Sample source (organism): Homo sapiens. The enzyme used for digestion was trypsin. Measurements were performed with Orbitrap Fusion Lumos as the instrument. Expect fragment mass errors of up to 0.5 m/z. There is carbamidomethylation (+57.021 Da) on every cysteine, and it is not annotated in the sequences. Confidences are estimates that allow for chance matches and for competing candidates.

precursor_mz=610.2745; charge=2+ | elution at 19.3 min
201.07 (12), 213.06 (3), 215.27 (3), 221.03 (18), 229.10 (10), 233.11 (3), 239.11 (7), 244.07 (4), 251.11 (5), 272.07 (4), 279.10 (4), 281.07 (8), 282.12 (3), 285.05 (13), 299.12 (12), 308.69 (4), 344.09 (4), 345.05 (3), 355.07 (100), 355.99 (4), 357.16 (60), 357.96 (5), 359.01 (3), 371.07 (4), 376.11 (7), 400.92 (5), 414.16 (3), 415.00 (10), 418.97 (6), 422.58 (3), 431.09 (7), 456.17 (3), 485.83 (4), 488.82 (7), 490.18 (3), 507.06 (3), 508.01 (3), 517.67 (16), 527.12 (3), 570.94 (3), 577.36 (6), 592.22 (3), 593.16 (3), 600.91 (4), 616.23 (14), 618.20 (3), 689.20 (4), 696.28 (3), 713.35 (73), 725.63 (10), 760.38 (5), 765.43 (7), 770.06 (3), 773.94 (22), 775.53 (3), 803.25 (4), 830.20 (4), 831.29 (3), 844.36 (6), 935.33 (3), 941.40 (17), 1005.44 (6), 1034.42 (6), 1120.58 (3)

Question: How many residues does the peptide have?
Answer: Number of residues: 10.

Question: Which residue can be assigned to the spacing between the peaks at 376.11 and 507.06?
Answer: The gap is 130.95, which matches methionine (M), residue mass 131.04.

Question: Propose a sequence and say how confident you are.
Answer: YDPMPPESQR (prob. 99%)

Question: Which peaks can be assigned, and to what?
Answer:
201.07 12 unknown
213.06 3 unknown
215.27 3 unknown
221.03 18 unknown
229.10 10 unknown
233.11 3 unknown
239.11 7 unknown
244.07 4 unknown
251.11 5 a2
272.07 4 unknown
279.10 4 b2
281.07 8 unknown
282.12 3 unknown
285.05 13 y2-H2O
299.12 12 unknown
308.69 4 y5^2+
344.09 4 unknown
345.05 3 unknown
355.07 100 unknown
355.99 4 unknown
357.16 60 y6^2+
357.96 5 unknown
359.01 3 unknown
371.07 4 unknown
376.11 7 b3
400.92 5 unknown
414.16 3 unknown
415.00 10 unknown
418.97 6 unknown
422.58 3 unknown
431.09 7 unknown
456.17 3 unknown
485.83 4 unknown
488.82 7 unknown
490.18 3 unknown
507.06 3 b4
508.01 3 unknown
517.67 16 unknown
527.12 3 unknown
570.94 3 unknown
577.36 6 unknown
592.22 3 unknown
593.16 3 unknown
600.91 4 unknown
616.23 14 y5
618.20 3 unknown
689.20 4 unknown
696.28 3 y6-NH3
713.35 73 y6
725.63 10 unknown
760.38 5 unknown
765.43 7 unknown
770.06 3 unknown
773.94 22 unknown
775.53 3 unknown
803.25 4 unknown
830.20 4 unknown
831.29 3 unknown
844.36 6 y7
935.33 3 unknown
941.40 17 y8
1005.44 6 unknown
1034.42 6 unknown
1120.58 3 unknown